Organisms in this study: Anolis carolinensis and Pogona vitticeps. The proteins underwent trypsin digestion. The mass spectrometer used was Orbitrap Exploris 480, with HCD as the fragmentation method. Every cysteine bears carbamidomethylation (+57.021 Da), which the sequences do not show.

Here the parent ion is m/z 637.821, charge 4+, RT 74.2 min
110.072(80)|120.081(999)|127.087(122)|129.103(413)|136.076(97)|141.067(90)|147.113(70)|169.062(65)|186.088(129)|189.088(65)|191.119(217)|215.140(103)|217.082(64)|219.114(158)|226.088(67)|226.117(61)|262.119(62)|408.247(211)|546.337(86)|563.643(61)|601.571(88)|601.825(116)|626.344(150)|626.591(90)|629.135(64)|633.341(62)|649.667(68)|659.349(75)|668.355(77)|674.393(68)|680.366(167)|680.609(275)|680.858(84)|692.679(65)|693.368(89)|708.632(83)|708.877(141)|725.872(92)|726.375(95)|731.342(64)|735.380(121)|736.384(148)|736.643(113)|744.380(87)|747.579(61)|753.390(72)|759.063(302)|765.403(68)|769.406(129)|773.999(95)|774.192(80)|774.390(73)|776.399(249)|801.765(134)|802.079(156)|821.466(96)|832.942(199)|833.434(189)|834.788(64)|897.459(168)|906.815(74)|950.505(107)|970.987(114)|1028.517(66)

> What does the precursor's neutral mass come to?
That works out to 2547.255 Da: (m/z − 1.00728) × 4.

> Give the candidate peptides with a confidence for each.
FAAGFNFELTDEQKEFQATARK (0.99)

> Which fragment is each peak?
[(120.08, "imm F"), (129.10, "y1-H2O"), (147.11, "y1"), (191.12, "a2"), (219.11, "b2"), (546.34, "y5"), (659.35, "y11-H2O²⁺"), (668.36, "y11²⁺"), (674.39, "y6"), (725.87, "y12²⁺"), (726.38, "y12²⁺ 13C"), (776.40, "y13²⁺"), (821.47, "y7"), (832.94, "y14²⁺"), (897.46, "y15²⁺"), (950.51, "y8"), (970.99, "y16²⁺")]

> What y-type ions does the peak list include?
y1, y5, y6, y7, y8, y11, y12, y13, y14, y15 and y16.

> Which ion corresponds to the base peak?
m/z 120.081 is labelled imm F, which refers to the immonium ion of phenylalanine.